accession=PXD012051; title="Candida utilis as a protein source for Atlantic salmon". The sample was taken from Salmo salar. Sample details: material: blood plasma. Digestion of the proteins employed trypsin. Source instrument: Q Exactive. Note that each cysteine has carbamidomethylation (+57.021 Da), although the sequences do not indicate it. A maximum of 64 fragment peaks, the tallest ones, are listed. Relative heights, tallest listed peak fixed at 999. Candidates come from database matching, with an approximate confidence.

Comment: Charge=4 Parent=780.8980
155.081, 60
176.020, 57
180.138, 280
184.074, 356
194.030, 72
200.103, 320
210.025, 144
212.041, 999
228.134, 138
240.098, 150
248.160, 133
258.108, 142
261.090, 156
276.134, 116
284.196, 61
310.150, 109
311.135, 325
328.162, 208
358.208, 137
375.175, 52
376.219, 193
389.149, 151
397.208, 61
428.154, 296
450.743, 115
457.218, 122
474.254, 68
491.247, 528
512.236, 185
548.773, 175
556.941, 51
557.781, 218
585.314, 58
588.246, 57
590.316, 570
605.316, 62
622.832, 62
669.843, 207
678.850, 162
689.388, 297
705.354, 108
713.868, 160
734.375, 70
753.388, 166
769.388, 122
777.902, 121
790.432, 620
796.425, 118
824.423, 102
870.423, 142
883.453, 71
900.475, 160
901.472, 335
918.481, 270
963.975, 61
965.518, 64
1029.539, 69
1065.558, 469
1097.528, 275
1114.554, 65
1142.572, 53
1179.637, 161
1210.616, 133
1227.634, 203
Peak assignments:
  248.16 y2 +TK
  376.22 y3 +Q
  491.25 y4 +D
  590.32 y5 +V
  689.39 y6 +V
  790.43 y7 +T
  1065.56 y9 +FQ
  200.10 b2 +QA
  328.16 b3 +Q
  1114.55 b10
  557.78 b10^2+
  1227.63 b11 +L
  713.87 b13^2+ +QA
  777.90 b14^2+ +Q
  358.21 y3-18
  900.48 y8-18
  901.47 y8-17
  450.74 y8-18^2+
  310.15 b3-18
  311.14 b3-17
  457.22 b4-18
  585.31 b5-18
  1097.53 b10-17
  548.77 b10-18^2+
  1210.62 b11-17
  605.32 b11-18^2+
  669.84 b12-17^2+
  705.35 b13-17^2+
  769.39 b14-17^2+
  240.10 EQ-18 internal
  258.11 EQ internal
  261.09 ME internal
  276.13 QF internal
  389.15 QME internal
  397.21 PLAD internal
  512.24 PLADD internal
Likeliest peptide: QAQFKPLADDLQAQMEQLFQTVVDQTK, confident
Molecular formula: C137H218N36O45S
Calculated monoisotopic mass: 3119.5598 Da
Explained intensity: 64%
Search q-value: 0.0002
From protein: Type-4 ice-structuring protein LS-12 (AFP4, B5XDA4)
Position in protein: 113-139
Organism: Salmo salar
Measured neutral mass: 3119.563 Da
Termini: one end was not made by the enzyme
Stretches of unproven order: Q1-A2, F4-D10, Q12-A13, M15-L18, F19-Q20, T26-K27